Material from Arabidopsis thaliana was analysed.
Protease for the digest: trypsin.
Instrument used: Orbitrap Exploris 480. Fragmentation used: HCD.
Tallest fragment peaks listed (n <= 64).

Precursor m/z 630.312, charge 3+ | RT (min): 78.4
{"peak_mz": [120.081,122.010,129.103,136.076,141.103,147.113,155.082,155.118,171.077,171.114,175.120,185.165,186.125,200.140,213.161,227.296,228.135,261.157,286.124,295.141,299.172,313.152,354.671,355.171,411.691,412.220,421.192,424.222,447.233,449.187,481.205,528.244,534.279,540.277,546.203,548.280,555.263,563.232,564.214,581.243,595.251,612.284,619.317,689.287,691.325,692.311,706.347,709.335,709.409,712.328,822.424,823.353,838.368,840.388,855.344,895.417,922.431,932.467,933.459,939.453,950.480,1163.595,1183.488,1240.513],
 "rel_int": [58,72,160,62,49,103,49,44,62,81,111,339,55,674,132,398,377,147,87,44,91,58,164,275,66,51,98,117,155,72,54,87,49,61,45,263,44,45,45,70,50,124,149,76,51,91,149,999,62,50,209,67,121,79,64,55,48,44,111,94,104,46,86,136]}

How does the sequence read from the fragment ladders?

A precursor at m/z 630.312 with charge 3+ means a neutral mass of 1887.914 Da.

We read the y series from the C-terminus, starting from water plus a proton (19.018):
y1 147.113: +128.095 = K
y2 261.157: +114.044 = N
y3 424.222: +163.065 = Y
y4 555.263: +131.041 = M
y5 612.284: +57.021 = G
y6 709.335: +97.051 = P
y7 822.424: +113.089 = L/I
y8 950.480: +128.056 = Q
y10 1163.595: +213.115 = a gap consistent with G + R, or N + V
Mass difference, last y ion to MH+: 725.33 = a gap of unknown composition

From a start of one proton (1.007), the b ions read from the N-terminal end:
b2 228.135: +227.128 = a gap consistent with A + R, or L/I + N, or Q + V
b3 299.172: +71.037 = A
b5 528.244: +229.072 = a gap consistent with D + N
b ion 840.388: +312.144 = a gap of unknown composition
b ion 939.453: +99.065 = V

Given the precursor mass, the b ion at 528.244 and the y ion at 1163.595 break bonds that are 198.09 apart: a gap consistent with P + T
Given the precursor mass, the b ion at 840.388 and the y ion at 1163.595 break bonds that are 114.05 apart: N

From these steps alone: <gap 227.128>A<gap 229.072><gap 198.09>NVQLPGMYNK. L is written for L/I.

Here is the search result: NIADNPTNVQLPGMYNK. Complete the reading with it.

227.128 Da is NI, whose residues add up to 227.127.
229.072 Da is DN, whose residues add up to 229.070.
198.09 Da is PT, whose residues add up to 198.100.
The whole peptide comes to 1887.915 Da, against 1887.914 measured.

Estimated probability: 0.99
Assignments:
m/z 129.103: y1-H2O
m/z 136.076: Y immonium
m/z 147.113: y1
m/z 155.082: internal-PG
m/z 200.140: a2
m/z 228.135: b2
m/z 261.157: y2
m/z 286.124: internal-PGM
m/z 295.141: internal-NPT-H2O
m/z 299.172: b3
m/z 313.152: internal-NPT
m/z 355.171: y6++
m/z 412.220: internal-PTNV
m/z 424.222: y3
m/z 449.187: internal-PGMY
m/z 528.244: b5
m/z 540.277: internal-PTNVQ
m/z 555.263: y4
m/z 563.232: internal-PGMYN
m/z 595.251: y5-NH3
m/z 612.284: y5
m/z 692.311: y6-NH3
m/z 709.335: y6
m/z 822.424: y7
m/z 823.353: b8-NH3
m/z 840.388: b8
m/z 922.431: b9-NH3
m/z 933.459: y8-NH3
m/z 939.453: b9
m/z 950.480: y8
m/z 1163.595: y10